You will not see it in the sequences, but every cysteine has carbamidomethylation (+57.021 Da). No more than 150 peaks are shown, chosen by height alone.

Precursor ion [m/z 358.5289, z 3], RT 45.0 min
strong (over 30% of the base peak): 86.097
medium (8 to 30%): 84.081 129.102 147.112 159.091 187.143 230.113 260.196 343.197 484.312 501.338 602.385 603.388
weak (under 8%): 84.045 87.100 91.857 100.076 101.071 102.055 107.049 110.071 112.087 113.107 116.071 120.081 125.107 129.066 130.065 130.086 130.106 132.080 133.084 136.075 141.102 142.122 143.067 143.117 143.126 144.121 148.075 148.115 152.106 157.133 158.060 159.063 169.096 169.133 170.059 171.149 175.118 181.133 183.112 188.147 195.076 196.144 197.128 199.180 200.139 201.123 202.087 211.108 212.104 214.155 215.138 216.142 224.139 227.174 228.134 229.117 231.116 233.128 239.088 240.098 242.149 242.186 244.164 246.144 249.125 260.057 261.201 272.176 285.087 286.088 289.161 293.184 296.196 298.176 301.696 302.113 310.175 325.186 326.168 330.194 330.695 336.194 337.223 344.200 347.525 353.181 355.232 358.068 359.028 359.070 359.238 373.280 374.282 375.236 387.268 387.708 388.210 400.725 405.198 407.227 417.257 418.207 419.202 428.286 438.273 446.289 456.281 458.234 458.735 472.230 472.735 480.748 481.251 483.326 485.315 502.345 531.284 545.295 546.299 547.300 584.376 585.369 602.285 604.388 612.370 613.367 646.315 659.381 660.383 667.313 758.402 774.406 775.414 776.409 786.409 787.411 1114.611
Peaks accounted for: y1 (147.112), y3 (417.257), y4 (546.299), y5 (659.381), y5++ (330.194), y6 (774.406), y6++ (387.708), y7++ (480.748), y1-H2O (129.102), y1-NH3 (130.086), y7-NH3++ (472.230), a2 (272.176), immonium E-H2O (84.045), immonium K-NH3 (84.081), immonium L/I (86.097), immonium E (102.055), immonium R-NH3 (112.087), immonium W (159.091), immonium L/I isotope (87.100), y1-H2O isotope (130.106), y1 isotope (148.115), y5++ isotope (330.695), y6++ isotope (388.210), y7++ isotope (481.251), y4 isotope (547.300), y5 isotope (660.383), y6 isotope (775.414)
Candidate: IWDIENRK [firm, 99%]
PTMs: none | Molecular formula: C48H76N14O14 | Theoretical neutral mass: 1072.5665 Da | Error: -1.6 ppm | Matched intensity: 39% | Bond coverage: 6 of 7 | Species: Saccharomyces cerevisiae | Order not shown by the fragments: N6-R7

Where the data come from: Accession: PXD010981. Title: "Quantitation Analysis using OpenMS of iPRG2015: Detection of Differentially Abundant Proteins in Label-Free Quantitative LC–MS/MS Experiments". Source species: Saccharomyces cerevisiae. Recorded for this sample: strain: S288c (ATCC 204508); material: tryptic digest of whole cells with spiked-in protein digests; spike-in mixture: sample 1. The protein sample was treated with trypsin for digestion. The peptide ions were fragmented by HCD; the mass spectrometer was Q Exactive.